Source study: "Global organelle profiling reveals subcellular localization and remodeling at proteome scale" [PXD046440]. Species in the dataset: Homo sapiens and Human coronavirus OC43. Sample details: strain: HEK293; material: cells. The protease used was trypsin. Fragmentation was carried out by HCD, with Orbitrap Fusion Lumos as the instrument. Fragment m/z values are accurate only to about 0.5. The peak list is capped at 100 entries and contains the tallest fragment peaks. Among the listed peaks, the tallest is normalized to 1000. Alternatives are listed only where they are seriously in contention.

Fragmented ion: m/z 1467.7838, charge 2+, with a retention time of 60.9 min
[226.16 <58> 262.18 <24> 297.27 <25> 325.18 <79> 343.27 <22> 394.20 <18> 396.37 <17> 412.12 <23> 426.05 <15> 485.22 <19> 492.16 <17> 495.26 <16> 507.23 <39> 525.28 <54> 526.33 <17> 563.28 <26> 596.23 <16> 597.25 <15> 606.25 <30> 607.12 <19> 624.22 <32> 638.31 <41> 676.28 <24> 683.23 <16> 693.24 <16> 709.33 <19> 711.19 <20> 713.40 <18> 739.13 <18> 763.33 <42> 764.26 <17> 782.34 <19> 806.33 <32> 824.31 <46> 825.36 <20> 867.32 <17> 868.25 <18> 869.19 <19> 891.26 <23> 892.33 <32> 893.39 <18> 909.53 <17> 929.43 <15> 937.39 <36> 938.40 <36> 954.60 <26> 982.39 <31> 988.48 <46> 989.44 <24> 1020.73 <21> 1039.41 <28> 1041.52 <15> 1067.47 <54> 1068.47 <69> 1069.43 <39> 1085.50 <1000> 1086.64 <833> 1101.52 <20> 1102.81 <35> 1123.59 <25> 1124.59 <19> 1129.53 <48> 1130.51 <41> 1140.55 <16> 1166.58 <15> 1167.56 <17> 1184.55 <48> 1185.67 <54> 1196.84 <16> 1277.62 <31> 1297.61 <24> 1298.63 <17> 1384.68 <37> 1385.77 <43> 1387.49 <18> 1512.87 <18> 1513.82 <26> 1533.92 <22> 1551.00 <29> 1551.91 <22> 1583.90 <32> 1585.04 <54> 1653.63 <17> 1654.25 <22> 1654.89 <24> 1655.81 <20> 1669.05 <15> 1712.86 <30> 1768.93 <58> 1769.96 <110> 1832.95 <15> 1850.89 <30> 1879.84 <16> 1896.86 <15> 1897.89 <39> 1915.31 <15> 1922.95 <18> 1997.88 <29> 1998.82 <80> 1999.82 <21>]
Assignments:
y11 1085.50
y11 13C 1086.64
y11-17 1068.47
y19 1768.93
y11-18 1067.47
b5 525.28
y12 1184.55
y10 988.48
b8 824.31
y7 763.33
b5-18 507.23
y11-17 13C 1069.43
y14 1384.68
b9 937.39
b8-18 806.33
b6 624.22
y16 1583.90
b6-18 606.25
y21 1997.88
y5 563.28
y10 13C 989.44
y2 262.18
y17 1654.89
y13 1297.61
y6 676.28
y9 891.26
y17 13C 1655.81
b8 13C 825.36
y7 13C 764.26
y4 492.16
y13 13C 1298.63
b5 13C 526.33
Sequence: EVAPQVSLLTQGGAAQSLVPPGASLATESR (prob. 99%)
Mods: none | Elemental formula: C126H212N36O44 | Theoretical neutral mass: 2933.5458 Da | Precursor error: +2.5 ppm | Intensity explained: 61% | Bonds covered: 18 of 29 | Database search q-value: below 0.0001 | Organism: Homo sapiens | Order taken from the database: E1-Q5, S7-L8, T10-Q11, A15-Q16, G22-A23, T27-E28, S29-R30